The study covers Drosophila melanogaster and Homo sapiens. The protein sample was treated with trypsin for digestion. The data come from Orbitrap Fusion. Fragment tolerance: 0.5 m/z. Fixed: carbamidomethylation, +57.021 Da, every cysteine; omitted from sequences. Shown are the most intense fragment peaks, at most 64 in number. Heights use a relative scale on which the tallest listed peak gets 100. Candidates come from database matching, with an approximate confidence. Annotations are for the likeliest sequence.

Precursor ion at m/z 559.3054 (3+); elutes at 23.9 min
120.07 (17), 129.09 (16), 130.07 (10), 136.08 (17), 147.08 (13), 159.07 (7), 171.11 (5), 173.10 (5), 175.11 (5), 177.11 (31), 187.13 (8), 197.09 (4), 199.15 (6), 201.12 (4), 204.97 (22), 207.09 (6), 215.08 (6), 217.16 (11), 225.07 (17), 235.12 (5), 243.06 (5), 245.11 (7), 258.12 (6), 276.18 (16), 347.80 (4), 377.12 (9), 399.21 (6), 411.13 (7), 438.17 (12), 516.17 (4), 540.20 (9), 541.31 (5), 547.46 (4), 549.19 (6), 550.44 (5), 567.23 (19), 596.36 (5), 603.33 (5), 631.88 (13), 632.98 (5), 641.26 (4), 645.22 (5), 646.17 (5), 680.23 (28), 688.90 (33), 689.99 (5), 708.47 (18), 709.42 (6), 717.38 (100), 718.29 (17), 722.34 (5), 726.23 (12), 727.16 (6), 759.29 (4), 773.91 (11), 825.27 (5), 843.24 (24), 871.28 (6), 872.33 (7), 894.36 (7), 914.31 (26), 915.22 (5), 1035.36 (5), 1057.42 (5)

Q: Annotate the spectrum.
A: 147.08 -> y1 +K, 276.18 -> y2 +E, 377.12 -> y3 +T, 540.20 -> y4 +Y, 726.23 -> y6 +SV, 825.27 -> y7 +V, 596.36 -> y10++ +RPL, 631.88 -> y11++ +A, 688.90 -> y12++ +N, 717.38 -> y13++ +G, 773.91 -> y14++ +L, 243.06 -> b2 +(ac)-SL, 641.26 -> b6, 129.09 -> y1-H2O, 258.12 -> y2-H2O, 225.07 -> b2-H2O, 215.08 -> a2, 680.23 -> y12-H2O++ or y12-NH3++, 708.47 -> y13-H2O++ or y6-H2O, 136.08 -> immonium Y, 727.16 -> y6 isotope

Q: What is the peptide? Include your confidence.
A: {"(ac)-SLGNARPLVSVYTEK": "99%"}

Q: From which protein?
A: Large ribosomal subunit protein uL4 (RpL4, P09180, Drosophila melanogaster), residues 2 to 16 (other genes whose proteins hold it: 1).

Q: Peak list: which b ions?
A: b2 and b6.